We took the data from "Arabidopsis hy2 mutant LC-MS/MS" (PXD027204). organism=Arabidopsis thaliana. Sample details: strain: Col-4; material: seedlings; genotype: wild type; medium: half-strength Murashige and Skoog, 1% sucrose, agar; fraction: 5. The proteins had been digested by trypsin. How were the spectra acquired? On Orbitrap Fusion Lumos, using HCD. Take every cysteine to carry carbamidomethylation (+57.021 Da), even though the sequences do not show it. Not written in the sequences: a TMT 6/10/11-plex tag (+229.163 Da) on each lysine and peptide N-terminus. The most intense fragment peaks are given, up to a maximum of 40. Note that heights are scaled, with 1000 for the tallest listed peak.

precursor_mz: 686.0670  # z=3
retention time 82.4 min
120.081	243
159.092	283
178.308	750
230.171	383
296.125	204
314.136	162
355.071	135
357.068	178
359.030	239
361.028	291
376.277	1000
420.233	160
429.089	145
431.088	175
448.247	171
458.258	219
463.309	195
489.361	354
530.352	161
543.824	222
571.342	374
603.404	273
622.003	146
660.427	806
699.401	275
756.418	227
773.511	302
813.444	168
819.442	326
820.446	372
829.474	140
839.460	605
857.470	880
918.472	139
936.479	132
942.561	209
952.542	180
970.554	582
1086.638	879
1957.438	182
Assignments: 376.277 [y1], 489.361 [y2], 603.404 [y3], 660.427 [y4], 773.511 [y5], 1086.638 [y8], 543.824 [y8^2+], 458.258 [b2], 571.342 [b3], 699.401 [b4], 756.418 [b5], 857.470 [b6], 970.554 [b7], 839.460 [b6-H2O], 952.542 [b7-H2O], 829.474 [a6], 942.561 [a7], 296.125 [internal-PSE-H2O], 314.136 [internal-PSE], 230.171 [tag ion]
Putative peptide: NNIQGTIPSELGNLK
Confidence: 0.99
Modified residues: only the fixed ones
Chemical formula: C84[13C]8H156N22[15N]2O28
Calculated mass: 2055.1730 Da
Intensity explained: 64%
Bonds covered: 11 of 14
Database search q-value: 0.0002
Neutral mass: 2055.179 Da
Residues whose order the peaks leave open: N1-N2, P8-E10